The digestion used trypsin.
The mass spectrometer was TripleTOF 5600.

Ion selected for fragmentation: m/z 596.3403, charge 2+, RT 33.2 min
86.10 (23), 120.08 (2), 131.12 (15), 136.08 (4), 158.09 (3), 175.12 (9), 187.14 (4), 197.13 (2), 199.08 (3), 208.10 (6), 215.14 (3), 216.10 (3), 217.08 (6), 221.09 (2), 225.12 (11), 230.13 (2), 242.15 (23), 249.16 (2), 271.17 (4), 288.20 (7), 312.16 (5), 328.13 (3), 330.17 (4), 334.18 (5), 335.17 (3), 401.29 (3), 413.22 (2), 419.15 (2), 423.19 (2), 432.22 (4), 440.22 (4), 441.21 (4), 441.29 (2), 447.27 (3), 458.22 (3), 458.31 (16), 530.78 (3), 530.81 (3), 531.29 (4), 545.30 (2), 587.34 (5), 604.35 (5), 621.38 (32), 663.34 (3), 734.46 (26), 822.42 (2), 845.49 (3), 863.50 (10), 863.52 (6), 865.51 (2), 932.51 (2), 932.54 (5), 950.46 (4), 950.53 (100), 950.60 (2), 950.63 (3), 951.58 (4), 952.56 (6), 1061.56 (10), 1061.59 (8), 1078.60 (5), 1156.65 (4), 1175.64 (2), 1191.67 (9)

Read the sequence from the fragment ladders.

For the precursor at m/z 596.3403 in charge state 2+, the neutral mass is 1190.666 Da.

Start at 19.018 (water plus a proton) and follow the y series from the C-terminus:
y1 175.12: +156.10 = R
y2 288.20: +113.08 = L/I
y3 401.29: +113.09 = L/I
y4 458.31: +57.02 = G
y5 621.38: +163.07 = Y
y6 734.46: +113.08 = L/I
y7 863.50: +129.04 = E
y8 950.53: +87.03 = S
y9 1078.60: +128.07 = Q
Last y ion to whole peptide (MH+): 113.07 = L/I

Reading the b ions from the N-terminus, with a proton (1.007) as the start:
b2 242.15: +241.14 = a gap that may be L/I + Q (this step gives no order)
b4 458.22: +216.07 = a gap that may be D + T, or E + S (this step gives no order)

With a calculated mass of 1190.666 Da, LQSEIYGLIR is the matched peptide. The masses do not tell L from I, so that choice is not read from the ladders.

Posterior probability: 99%
Marked peaks:
  86.10 imm L/I
  136.08 imm Y
  158.09 y1-17
  175.12 y1
  216.10 int(QS)
  217.08 int(SE)
  221.09 int(YG)
  225.12 b2-17
  242.15 b2
  271.17 y2-17
  288.20 y2
  312.16 b3-17
  330.17 int(SEI)
  334.18 int(IYG)
  401.29 y3
  440.22 b4-18
  441.29 y4-17
  458.22 b4
  458.31 y4
  531.29 y9-17^2
  587.34 parent-18^2
  604.35 y5-17
  621.38 y5
  734.46 y6
  845.49 y7-18
  863.50 y7
  932.51 y8-18
  950.53 y8
  1061.56 y9-17
  1078.60 y9
  1191.67 parent